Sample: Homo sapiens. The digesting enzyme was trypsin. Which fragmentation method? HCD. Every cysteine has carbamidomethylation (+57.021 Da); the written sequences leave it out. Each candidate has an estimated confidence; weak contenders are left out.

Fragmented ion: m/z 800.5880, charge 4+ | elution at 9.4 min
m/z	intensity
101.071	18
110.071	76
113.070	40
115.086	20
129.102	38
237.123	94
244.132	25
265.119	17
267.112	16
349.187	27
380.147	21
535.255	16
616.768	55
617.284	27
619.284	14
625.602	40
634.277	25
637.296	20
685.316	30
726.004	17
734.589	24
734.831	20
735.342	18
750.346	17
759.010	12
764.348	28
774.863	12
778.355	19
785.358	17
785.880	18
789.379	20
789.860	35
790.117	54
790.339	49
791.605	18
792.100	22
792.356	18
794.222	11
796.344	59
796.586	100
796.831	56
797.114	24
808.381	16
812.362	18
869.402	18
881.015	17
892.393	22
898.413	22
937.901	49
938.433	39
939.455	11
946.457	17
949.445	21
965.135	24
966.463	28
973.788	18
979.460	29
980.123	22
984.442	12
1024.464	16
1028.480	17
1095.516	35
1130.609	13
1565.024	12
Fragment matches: {"y3+": 349.187, "y5+": 535.255, "y11++": 616.768, "y17++": 937.901, "y17+++": 625.602, "b2+": 265.119, "b3+": 380.147, "y7-H2O+": 790.339, "b5-H2O+": 619.284, "a2+": 237.123, "prec-NH3++++": 796.344, "H immonium": 110.071}
Possible identities:
- TYDKEQ[+0.9840]SGDGSRHSGSHHHEASSWADSSR | 30%
- TYDKEQSGDGSRHSGSHHHEASSWADSSR via the M+1 peak | 30%
The 1 Da shift has two readings: isotope or deamidation.